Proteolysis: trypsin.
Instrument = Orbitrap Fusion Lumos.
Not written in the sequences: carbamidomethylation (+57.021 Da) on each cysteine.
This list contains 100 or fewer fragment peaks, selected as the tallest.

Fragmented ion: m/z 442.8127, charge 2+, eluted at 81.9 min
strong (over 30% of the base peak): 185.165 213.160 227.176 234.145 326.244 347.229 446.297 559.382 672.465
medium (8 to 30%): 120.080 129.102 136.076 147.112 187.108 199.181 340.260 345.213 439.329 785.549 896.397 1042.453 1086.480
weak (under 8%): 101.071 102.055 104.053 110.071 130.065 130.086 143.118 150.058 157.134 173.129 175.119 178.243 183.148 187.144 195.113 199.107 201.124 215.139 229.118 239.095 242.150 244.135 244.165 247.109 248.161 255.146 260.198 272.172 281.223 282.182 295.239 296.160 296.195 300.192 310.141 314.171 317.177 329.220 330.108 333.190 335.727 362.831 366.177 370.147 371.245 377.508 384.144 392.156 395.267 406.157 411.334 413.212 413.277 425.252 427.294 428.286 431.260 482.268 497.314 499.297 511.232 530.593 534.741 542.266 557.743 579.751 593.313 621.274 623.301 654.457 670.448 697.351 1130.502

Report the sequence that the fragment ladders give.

The precursor has m/z 442.8127 and charge 2+, which gives a neutral mass of 883.611 Da.

y series, read from the C-terminus, starting from water plus a proton (19.018):
y1 147.112: +128.094 = K
y2 234.145: +87.033 = S
y3 347.229: +113.084 = L/I
y4 446.297: +99.068 = V
y5 559.382: +113.085 = L/I
y6 672.465: +113.083 = L/I
y7 785.549: +113.084 = L/I
Taking the last y ion from MH+ leaves 99.07 = V

The b series goes from the N-terminus, and its starting value is a proton (1.007):
b2 213.160: +212.153 = tentatively L/I + V, order unknown
b3 326.244: +113.084 = L/I
b4 439.329: +113.085 = L/I

The peptide that matches is VLLIVLSK, with a calculated mass of 883.611 Da. These steps cannot tell L from I.

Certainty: 0.99
Fragment matches:
  185.165 a2
  672.465 y6
  213.160 b2
  446.297 y4
  227.176 internal-LL
  326.244 b3
  347.229 y3
  234.145 y2
  559.382 y5
  199.181 internal-LL-CO
  785.549 y7
  129.102 y1-H2O
  147.112 y1
  439.329 b4
  340.260 internal-LLI
  201.124 internal-LS
  130.086 y1-NH3
  411.334 a4
  413.277 internal-IVLS
  300.192 internal-VLS
  215.139 y4-NH3(2+)
  173.129 internal-LS-CO
  329.220 y3-H2O
  428.286 y4-H2O
  654.457 y6-H2O
  282.182 internal-VLS-H2O